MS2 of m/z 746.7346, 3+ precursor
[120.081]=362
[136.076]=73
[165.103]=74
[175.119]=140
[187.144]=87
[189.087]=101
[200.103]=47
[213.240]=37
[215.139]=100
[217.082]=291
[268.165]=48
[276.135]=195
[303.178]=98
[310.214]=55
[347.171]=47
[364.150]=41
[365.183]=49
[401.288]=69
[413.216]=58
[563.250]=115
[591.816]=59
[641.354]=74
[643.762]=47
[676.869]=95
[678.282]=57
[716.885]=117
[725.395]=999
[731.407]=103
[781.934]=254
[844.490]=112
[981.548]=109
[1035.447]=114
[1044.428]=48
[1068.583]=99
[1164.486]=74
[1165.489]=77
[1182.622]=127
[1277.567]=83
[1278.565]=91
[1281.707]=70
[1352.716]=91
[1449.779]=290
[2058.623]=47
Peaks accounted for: y1+ +R (175.119), y3+ +LL (401.288), y6+ +QSD (731.407), y7+ +I (844.490), y8+ +H (981.548), y9+ +S (1068.583), y10+ +N (1182.622), y10++ (591.816), y11+ +V (1281.707), y11++ (641.354), y12+ +A (1352.716), y12++ (676.869), y13+ +P (1449.779), y13++ (725.395), y14++ +I (781.934), b2+ +SE (217.082), b3+ +F (364.150), b5+ +QA (563.250), y13-NH3++ (716.885), a2+ (189.087), internal QA (200.103), internal PAV (268.165), internal FQ (276.135), internal FQA (347.171), Imm-F (120.081)
Likeliest peptide: SEFQAIIPAVNSHIQSDLLR
Probability: 99%
Mods: none
Formula: C99H160N28O31
Mass error: +0.7 ppm
Intensity explained: 76%
Cleavages seen: 14 of 19
Protein: DNA mismatch repair protein Msh3 (MSH3, P20585)
Location: 650-669
Measured neutral mass: 2237.182 Da

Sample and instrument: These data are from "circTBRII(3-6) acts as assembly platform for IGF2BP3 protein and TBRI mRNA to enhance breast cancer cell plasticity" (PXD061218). Sample from Homo sapiens. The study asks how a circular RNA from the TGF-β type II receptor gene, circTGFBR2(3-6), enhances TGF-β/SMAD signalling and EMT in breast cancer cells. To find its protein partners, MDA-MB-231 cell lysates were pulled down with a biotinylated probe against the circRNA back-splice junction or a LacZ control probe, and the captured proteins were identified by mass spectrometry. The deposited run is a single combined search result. Digestion was done with trypsin. Acquired on Orbitrap Exploris 480 with HCD.